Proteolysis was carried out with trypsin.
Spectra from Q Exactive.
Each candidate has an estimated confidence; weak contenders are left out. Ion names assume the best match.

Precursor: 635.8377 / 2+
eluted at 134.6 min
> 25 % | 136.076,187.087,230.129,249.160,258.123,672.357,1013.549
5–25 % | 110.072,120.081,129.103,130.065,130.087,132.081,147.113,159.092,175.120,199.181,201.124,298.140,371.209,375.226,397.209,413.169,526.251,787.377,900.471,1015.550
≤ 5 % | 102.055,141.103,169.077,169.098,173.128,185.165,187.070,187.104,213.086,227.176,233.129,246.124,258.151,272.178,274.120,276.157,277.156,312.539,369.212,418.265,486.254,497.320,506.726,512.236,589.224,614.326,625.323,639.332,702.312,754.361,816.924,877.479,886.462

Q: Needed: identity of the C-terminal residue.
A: Lysine, i.e. K.

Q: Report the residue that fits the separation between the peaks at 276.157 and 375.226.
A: Difference 99.069, in line with valine (V) (residue mass 99.068).

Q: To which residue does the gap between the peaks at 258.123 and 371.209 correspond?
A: Gap of 113.086 observed, consistent with residue mass 113.084 for leucine or isoleucine (L/I).

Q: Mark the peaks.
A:
y1 147.113
y2 276.157
y3 375.226
y6 672.357
y7 787.377
y8 900.471
y9 1013.549
b2 258.123
b3 371.209
y1-H2O 129.103
y1-NH3 130.087
y4-H2O 486.254
a2 230.129
int(PA-CO) 141.103
int(PA) 169.098
int(LI-CO) 199.181
int(DP) 213.086
int(LI) 227.176
int(PAE) 298.140
int(IDPA) 397.209
int(DPAE) 413.169
int(PAEVE) 526.251
imm. E 102.055
imm. W 159.092

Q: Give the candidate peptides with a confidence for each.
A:
  AWLIDPAEVEK	0.99

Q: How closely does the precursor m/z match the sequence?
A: The m/z calculates to 635.8375, so the error is +0.3 ppm.